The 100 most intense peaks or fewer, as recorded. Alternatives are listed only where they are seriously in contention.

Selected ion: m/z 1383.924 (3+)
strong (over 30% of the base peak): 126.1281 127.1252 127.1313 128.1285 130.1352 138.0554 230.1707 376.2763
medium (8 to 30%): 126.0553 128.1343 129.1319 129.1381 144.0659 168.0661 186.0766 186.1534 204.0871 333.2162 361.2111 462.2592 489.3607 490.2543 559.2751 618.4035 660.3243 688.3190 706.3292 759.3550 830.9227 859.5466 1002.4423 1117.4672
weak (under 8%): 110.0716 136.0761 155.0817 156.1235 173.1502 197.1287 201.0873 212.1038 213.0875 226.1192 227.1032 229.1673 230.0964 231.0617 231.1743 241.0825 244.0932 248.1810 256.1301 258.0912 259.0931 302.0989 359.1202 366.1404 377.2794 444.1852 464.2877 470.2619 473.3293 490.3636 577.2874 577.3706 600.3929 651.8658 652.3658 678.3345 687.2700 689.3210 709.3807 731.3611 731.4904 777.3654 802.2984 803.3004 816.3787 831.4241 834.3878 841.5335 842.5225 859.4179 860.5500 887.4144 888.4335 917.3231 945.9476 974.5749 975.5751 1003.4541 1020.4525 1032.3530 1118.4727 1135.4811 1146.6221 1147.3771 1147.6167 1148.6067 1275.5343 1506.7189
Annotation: 376.2763 y1, 489.3607 y2, 618.4035 y3, 731.4904 y4, 859.5466 y5, 974.5749 y6, 1146.6221 y8, 651.8658 y9^2, 709.3807 y10^2, 830.9227 y12^2, 888.4335 y13^2, 945.9476 y14^2, 361.2111 b1, 490.2543 b2, 577.2874 b3, 706.3292 b4, 777.3654 b5, 834.3878 b6, 1020.4525 b8, 1135.4811 b9, 600.3929 y3-H2O, 841.5335 y5-H2O, 842.5225 y5-NH3, 559.2751 b3-H2O, 688.3190 b4-H2O, 759.3550 b5-H2O, 816.3787 b6-H2O, 887.4144 b7-H2O, 1002.4423 b8-H2O, 1117.4672 b9-H2O, 1275.5343 b11-H3PO4, 333.2162 a1, 462.2592 a2, 678.3345 a4, 201.0873 EA internal, 231.0617 DD internal, 241.0825 EE-H2O internal, 244.0932 NE internal, 259.0931 EE internal, 302.0989 ADD internal, 359.1202 DNE internal, 444.1852 DRGD internal, 230.1707 tag ion, 126.1281 reporter ion, 127.1252 reporter ion, 127.1313 reporter ion, 128.1285 reporter ion, 128.1343 reporter ion, 129.1319 reporter ion, 129.1381 reporter ion, 130.1352 reporter ion, 231.1743 tag ion isotope, 377.2794 y1 isotope, 490.3636 y2 isotope, 652.3658 y9^2 isotope, 689.3210 b4-H2O isotope, 831.4241 y12^2 isotope, 860.5500 y5 isotope, 975.5751 y6 isotope, 1003.4541 b8-H2O isotope, 1118.4727 b9-H2O isotope
Shortlist:
1) (tmt)-MESEAGADDS(ph)AEEGDLLDDDDNEDRGDDQLELK(tmt) 99%
PTMs: a TMT 6/10/11-plex tag on the N-terminus, phosphorylation on S10 and a TMT 6/10/11-plex tag on K33
Formula: C157[13C]8H260N41[15N]2O77PS
Theoretical neutral mass: 4148.7419 Da
Share of listed intensity explained: 77%
Bond coverage: 20 of 32
Protein: Heterogeneous nuclear ribonucleoproteins C1/C2 (Hnrnpc, Q9Z204)
Location: 259-291
Protein's organism: Mus musculus

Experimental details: The sample material stems from Mus musculus. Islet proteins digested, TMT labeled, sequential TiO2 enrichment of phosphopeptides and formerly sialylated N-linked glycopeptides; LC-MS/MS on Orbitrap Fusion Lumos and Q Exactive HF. Experimental condition: strain: C57BL/6J; material: pancreatic islets.